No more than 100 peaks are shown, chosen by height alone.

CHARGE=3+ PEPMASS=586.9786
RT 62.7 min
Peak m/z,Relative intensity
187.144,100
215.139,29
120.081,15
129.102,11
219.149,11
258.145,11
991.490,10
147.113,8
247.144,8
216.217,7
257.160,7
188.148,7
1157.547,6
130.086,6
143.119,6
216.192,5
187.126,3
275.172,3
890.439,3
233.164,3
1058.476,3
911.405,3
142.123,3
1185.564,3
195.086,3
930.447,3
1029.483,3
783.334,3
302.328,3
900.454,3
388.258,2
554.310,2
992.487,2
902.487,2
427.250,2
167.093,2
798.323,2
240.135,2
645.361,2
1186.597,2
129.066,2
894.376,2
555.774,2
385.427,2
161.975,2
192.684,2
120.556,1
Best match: TLVFLGHTNMEQIQK
Match confidence: confident, 99%
Modifications: none | Elemental formula: C78H127N21O23S | Mass error: +0.3 ppm | Explained intensity: 77% | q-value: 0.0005 | From protein: Complement C1r-B subcomponent (C1rb, Q8CFG9) | Residues: 518-532 | Stretches of unproven order: T1-L2, V3-L5, G6-H7, N9-M10, E11-Q12
Ions assigned: a2+ (187.14), b2+ (215.14), imm. F (120.08), y1-H2O+ (129.10), internal VF-CO (219.15), y2-NH3+ (258.15), y8+ (991.49), y1+ (147.11), internal VF (247.14), y2-H2O+ (257.16), a2+ 13C (188.15), y1-NH3+ (130.09), y2+ (275.17), y7+ (890.44), y10+ (1185.56), internal GH (195.09), y3+ (388.26), y8+ 13C (992.49), internal GH-CO (167.09), y5+ (645.36), y9-H2O++ (555.77)

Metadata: Sample: Mus musculus. Sample details: material: prostate; treatment: untreated; time: 8 weeks. Digestion was done with trypsin. Spectra from Q Exactive, fragmentation method HCD.